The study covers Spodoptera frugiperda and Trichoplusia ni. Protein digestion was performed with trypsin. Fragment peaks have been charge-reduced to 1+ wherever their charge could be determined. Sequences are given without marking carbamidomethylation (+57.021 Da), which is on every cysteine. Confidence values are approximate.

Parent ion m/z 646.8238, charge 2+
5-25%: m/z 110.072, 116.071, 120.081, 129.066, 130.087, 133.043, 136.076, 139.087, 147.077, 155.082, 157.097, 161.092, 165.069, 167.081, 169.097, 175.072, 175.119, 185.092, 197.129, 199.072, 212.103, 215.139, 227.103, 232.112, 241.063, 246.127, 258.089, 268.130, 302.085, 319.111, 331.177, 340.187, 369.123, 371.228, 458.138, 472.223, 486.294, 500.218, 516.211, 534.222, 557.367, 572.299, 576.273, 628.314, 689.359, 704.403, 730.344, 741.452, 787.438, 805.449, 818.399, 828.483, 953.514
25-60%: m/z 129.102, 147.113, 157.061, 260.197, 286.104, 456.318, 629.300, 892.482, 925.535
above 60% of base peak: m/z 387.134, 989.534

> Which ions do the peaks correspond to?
{"147.113": "y1", "260.197": "y2", "456.318": "y4", "557.367": "y5", "704.403": "y6", "805.449": "y7", "892.482": "y8", "989.534": "y9", "175.072": "b2", "129.102": "y1-H2O", "130.087": "y1-NH3", "741.452": "y7-CH4SO", "787.438": "y7-H2O", "828.483": "y8-CH4SO", "925.535": "y9-CH4SO", "157.061": "b2-H2O", "286.104": "b3-H2O", "147.077": "a2", "534.222": "internal PSTM[Oxidation]T"}

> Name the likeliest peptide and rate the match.
* SSEPSTM[Oxidation]TPVLK (confidence 99%)

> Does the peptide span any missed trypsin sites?
It has none.

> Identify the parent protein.
SFRICE_013274 (SFRICE_013274, A0A2H1WMB0, Spodoptera frugiperda), residues 492 to 503 (other genes whose proteins hold it: 1).